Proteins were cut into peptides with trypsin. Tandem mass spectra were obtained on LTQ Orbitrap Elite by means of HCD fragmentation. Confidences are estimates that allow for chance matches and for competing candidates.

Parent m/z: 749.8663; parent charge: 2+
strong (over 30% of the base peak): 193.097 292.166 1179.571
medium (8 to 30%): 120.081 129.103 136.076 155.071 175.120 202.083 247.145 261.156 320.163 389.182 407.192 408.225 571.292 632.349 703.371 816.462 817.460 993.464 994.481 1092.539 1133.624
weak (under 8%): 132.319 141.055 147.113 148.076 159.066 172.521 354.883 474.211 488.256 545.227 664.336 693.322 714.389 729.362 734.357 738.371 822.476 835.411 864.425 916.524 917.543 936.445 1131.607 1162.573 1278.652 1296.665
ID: [+57.0215]-YVSVGTTYYFNK (prob. 0.80)
Neutral mass: 1497.718 Da
Ion assignments: 147.113 [y(1) +K], 261.156 [y(2) +N], 408.225 [y(3) +F], 571.292 [y(4) +Y], 734.357 [y(5) +Y], 835.411 [y(6) +T], 936.445 [y(7) +T], 993.464 [y(8) +G], 1092.539 [y(9) +V], 1179.571 [y(10) +S], 1278.652 [y(11) +V], 320.163 [b(2) +[+57.0215]-YV], 407.192 [b(3) +S], 664.336 [b(6) +VGT], 129.103 [y(1)-H2O], 389.182 [b(3)-H2O], 488.256 [b(4)-H2O], 193.097 [a(1)], 292.166 [a(2)], 120.081 [immonium F], 136.076 [immonium Y]